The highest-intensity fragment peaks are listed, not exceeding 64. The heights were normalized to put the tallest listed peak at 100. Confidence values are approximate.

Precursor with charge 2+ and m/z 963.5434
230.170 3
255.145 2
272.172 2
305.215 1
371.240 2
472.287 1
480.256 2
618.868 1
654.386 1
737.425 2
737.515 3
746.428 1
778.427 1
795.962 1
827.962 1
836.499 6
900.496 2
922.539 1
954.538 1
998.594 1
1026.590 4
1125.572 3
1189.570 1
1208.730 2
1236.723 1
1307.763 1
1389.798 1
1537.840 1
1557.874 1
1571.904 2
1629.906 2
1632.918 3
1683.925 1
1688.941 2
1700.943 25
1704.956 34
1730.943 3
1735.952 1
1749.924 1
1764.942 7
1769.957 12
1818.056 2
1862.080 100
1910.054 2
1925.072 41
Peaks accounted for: 272.172 = y2 +PR; 371.240 = y3 +V; 472.287 = y4 +T; 900.496 = y8; 1189.570 = y10 +C(cam)E; 737.515 = b1 +(tmtpro)-K(tmtpro); 1026.590 = b3 +C(cam)E; 1236.723 = b5 +PI; 618.868 = b5++; 1307.763 = b6 +A; 654.386 = b6++; 778.427 = b8++ +M(ox)T; 827.962 = b9++ +V; 255.145 = y2-NH3; 836.499 = y8-CH4SO; 1125.572 = y10-CH4SO; 1537.840 = b8-H2O; 998.594 = a3; 1208.730 = a5; 954.538 = prec-H2O++; 305.215 = whole tag
Candidate: (tmtpro)-K(tmtpro)C(cam)EPIAM(ox)TVPR
Est. probability: 90%
PTMs: a TMTpro tag on the N-terminus, a TMTpro tag on K1, carbamidomethylation on C2 and oxidation on M7; Bonds covered: 7 of 10; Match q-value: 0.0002; From protein: Coronin-1A (Coro1a, Q91ZN1); Taxon: Rattus norvegicus

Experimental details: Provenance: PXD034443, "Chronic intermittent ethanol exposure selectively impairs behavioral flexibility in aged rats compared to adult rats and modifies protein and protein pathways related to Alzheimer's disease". Sample species: Rattus norvegicus. The protease here was trypsin. The peptides were measured on Q Exactive HF.